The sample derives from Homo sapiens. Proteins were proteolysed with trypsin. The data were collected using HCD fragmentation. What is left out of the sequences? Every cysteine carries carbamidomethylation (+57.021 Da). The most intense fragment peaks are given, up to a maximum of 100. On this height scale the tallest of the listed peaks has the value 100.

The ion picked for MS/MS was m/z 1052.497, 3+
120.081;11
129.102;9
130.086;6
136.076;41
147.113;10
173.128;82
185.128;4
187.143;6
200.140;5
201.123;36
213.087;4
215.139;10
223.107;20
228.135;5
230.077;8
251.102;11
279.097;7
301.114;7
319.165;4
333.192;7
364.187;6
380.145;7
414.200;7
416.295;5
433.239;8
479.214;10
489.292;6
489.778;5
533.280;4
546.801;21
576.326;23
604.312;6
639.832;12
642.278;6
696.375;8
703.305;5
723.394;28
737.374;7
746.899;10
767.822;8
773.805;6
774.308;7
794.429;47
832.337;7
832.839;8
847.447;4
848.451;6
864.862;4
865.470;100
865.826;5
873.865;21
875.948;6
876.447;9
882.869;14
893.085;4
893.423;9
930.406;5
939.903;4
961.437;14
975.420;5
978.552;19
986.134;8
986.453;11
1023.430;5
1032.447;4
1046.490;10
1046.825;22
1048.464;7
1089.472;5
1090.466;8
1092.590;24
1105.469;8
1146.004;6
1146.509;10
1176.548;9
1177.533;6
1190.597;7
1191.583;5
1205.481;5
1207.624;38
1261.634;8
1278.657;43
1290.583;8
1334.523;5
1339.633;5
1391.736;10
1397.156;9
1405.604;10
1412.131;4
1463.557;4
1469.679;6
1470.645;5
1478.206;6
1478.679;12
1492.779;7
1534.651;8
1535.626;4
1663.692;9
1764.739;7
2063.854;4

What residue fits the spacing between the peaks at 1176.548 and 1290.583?
The difference is 114.035, which corresponds to asparagine (N), residue mass 114.043.

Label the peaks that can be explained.
y7 865.470 | a2 173.128 | y6 794.429 | y11 1278.657 | Imm-Y 136.076 | y10 1207.624 | b2 201.123 | y5 723.394 | y9 1092.590 | y4 576.326 | parent-NH3+++ 1046.825 | b15-H2O++ 873.865 | y9++ 546.801 | y8 978.552 | b7 961.437 | b15++ 882.869 | y11++ 639.832 | Imm-F 120.081 | int. YD-CO 251.102 | b12 1405.604 | b20++ iso1 1146.509 | y12 1391.736 | parent-H2O+++ 1046.490 | b4 479.214 | y13++ 746.899 | y1 147.113 | int. TL 215.139 | y15++ iso1 876.447 | b10 1176.548 | y1-H2O 129.102 | b14 1663.692 | int. ND 230.077 | y11-NH3 1261.634 | b13 1534.651 | b13++ 767.822 | y7++ 433.239 | y12++ 696.375 | b11 1290.583 | b14++ iso1 832.839 | y2 333.192 | int. AND 301.114 | b15 1764.739 | int. LADN 414.200 | y10-NH3 1190.597 | b8 1048.464 | b14++ 832.337 | y13 1492.779 | int. YD 279.097 | b3 364.187 | y10++ 604.312 | y1-NH3 130.086 | b20++ 1146.004 | y15++ 875.948 | b5 642.278 | y7-NH3 848.451 | y3 489.292 | int. TL-CO 187.143 | y25-NH3++ 1469.679 | int. NI 228.135 | b19++ 1089.472 | int. NI-CO 200.140 | b18-H2O++ 1023.430 | y8++ 489.778 | b16-H2O++ 930.406 | b12++ 703.305 | b25++ 1412.131 | y7-H2O 847.447 | b18++ 1032.447 | int. LA 185.128 | b18 2063.854

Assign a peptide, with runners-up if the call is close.
SIYDYYRSGANDEETLADNIAAFSRWK
How sure: high, 99%